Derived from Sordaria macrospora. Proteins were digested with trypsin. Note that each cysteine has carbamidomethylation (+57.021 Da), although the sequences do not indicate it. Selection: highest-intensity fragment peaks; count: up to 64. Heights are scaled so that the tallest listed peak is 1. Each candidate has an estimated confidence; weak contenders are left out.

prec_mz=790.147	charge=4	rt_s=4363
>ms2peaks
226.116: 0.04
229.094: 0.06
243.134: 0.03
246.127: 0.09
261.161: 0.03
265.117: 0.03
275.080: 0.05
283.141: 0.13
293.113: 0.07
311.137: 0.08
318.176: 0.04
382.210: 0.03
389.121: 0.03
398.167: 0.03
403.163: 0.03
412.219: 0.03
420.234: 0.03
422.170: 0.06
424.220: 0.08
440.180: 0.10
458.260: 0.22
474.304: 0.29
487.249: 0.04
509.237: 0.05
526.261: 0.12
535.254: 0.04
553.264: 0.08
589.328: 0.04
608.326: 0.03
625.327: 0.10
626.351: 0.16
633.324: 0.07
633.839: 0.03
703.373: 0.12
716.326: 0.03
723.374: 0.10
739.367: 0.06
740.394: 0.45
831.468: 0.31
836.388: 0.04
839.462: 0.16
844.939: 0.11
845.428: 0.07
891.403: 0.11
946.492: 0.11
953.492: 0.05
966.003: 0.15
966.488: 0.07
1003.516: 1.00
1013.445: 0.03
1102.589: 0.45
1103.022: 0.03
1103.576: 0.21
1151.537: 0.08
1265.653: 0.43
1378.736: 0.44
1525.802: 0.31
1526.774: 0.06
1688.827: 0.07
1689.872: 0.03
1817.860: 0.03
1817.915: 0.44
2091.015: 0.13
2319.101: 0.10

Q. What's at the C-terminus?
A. That is arginine (R).

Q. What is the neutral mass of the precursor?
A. Taking the proton mass 1.00728 off the m/z and then multiplying by 4 gives 3156.559 Da.

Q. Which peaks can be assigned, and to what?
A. y(4) (474.304); y(5) +D (589.328); y(6) +N (703.373); y(7) +K (831.468); y(8) +D (946.492); y(9) +G (1003.516); y(10) +V (1102.589); y(11) +Y (1265.653); y(11)^2 (633.324); y(12) +L (1378.736); y(13) +F (1525.802); y(14)^2 +Y (844.939); y(15) +E (1817.915); y(16)^2 +I (966.003); y(17) +C (2091.015); y(18)^2 +N (1103.022); y(19) +N (2319.101); b(4) (458.260); b(6) +PA (626.351); b(7) +N (740.394); b(8) +V (839.462); b(8)^2 (420.234); b(9) +N (953.492); y(19)-17^2 (1151.537); b(7)-17 (723.374); internal NN (229.094); internal IE (243.134); internal FL (261.161); internal EY-28 (265.117); internal NC (275.080); internal PAN (283.141); internal EY (293.113); internal YF (311.137); internal PANV (382.210); internal NNC (389.121); internal DPAN (398.167); internal CIE (403.163); internal KDPA (412.219); internal EYF-18 (422.170); internal YFL (424.220); internal EYF (440.180); internal IEYF (553.264)

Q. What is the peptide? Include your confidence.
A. TLKDPANVNNCIEYFLYVGDKNDSLVR, probability 99%

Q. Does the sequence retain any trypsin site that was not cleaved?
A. Cleavage did not occur after K3 and K21; the total is 2.

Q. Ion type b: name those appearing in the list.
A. b4, b6, b7, b8 and b9.

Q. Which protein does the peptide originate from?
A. Uncharacterized protein (SMACR_12071, A0A8S8ZY69), residues 966 to 992.